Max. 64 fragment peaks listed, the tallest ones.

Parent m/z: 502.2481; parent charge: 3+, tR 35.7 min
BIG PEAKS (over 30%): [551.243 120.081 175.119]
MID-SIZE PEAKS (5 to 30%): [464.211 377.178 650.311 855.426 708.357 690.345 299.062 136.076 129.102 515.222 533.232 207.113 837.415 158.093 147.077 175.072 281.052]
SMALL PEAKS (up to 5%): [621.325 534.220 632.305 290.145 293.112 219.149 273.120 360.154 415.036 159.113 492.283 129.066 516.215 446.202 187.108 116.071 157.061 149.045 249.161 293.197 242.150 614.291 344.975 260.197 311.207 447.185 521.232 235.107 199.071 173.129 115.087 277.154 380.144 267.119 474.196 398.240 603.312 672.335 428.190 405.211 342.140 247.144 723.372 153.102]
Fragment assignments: y1+ +R = 175.119, y2+ +D = 290.145, y3+ +S = 377.178, y4+ +S = 464.211, y5+ +S = 551.243, y6+ +V = 650.311, b4+ = 492.283, b5+ +E = 621.325, b6+ +S = 708.357, b7+ +F = 855.426, y1-NH3+ = 158.093, y2-NH3+ = 273.120, y3-NH3+ = 360.154, y4-H2O+ = 446.202, y4-NH3+ = 447.185, y5-H2O+ = 533.232, y5-NH3+ = 534.220, y5-H2O++ = 267.119, y6-H2O+ = 632.305, b3-H2O+ = 311.207, b5-H2O+ = 603.312, b6-H2O+ = 690.345, b7-H2O+ = 837.415, internal SS-CO = 147.077, internal SS-H2O = 157.061, internal VS-CO = 159.113, internal SS = 175.072, internal VS = 187.108, internal SF-CO = 207.113, internal FV-CO = 219.149, internal SF = 235.107, internal FV = 247.144, internal LY-CO = 249.161, internal LY = 277.154, internal YE = 293.112, internal YES = 380.144, immonium F = 120.081, immonium Y = 136.076
Best hit: KSLYESFVSSSDR
Estimated confidence: very strong
Chemical formula: C65H101N17O24 | Monoisotopic mass: 1503.7205 Da | Mass error: +1.3 ppm | Explained intensity: 85% | Backbone bonds with an ion: 9 of 12 | Source protein: Negative elongation factor E (NELFE, P18615) | Residues: 130-142 | Organism: Homo sapiens | Precursor neutral mass: 1503.722 Da | Order not fixed by the main ion series: K1-Y4

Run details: Organism: Homo sapiens. The sample was digested using trypsin. For these spectra the fragmentation method was HCD.